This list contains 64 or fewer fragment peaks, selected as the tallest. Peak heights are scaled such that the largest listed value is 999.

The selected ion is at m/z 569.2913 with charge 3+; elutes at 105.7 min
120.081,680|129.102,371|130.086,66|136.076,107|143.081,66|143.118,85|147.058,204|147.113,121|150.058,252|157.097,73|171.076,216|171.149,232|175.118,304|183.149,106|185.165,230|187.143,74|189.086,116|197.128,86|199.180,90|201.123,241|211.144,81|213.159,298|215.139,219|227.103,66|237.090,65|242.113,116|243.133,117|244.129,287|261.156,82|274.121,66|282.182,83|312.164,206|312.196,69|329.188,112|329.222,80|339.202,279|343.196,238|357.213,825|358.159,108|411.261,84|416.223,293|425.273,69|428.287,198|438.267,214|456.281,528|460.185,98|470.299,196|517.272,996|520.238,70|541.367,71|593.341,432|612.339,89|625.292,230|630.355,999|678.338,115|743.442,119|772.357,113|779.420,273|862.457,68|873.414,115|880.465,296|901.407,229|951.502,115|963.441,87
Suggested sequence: VVC(pam)GIDSSMILTSPGR
Estimated probability: 35%
Not ruled out: none of these - 65%
Assignments:
ion	m/z
a(2)	171.15
y(1)	175.12
internal-SPG	242.11
y(3)-NH3	312.16
y(3)	329.19
y(4)	416.22
internal-C(pam)GID	460.19
y(5)	517.27
y(6)-H2O	612.34
y(6)	630.36
y(7)	743.44

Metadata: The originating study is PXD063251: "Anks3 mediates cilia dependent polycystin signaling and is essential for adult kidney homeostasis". The sample was taken from Mus musculus. Recorded for this sample: strain: Pkd1 flox/flox; Pax8rtTA; TetOCre; material: primary kidney cell culture; extract: anti-Anks3 immunoprecipitate, 75 kDa gel band. The sample was digested using trypsin. Recorded on Q Exactive Plus.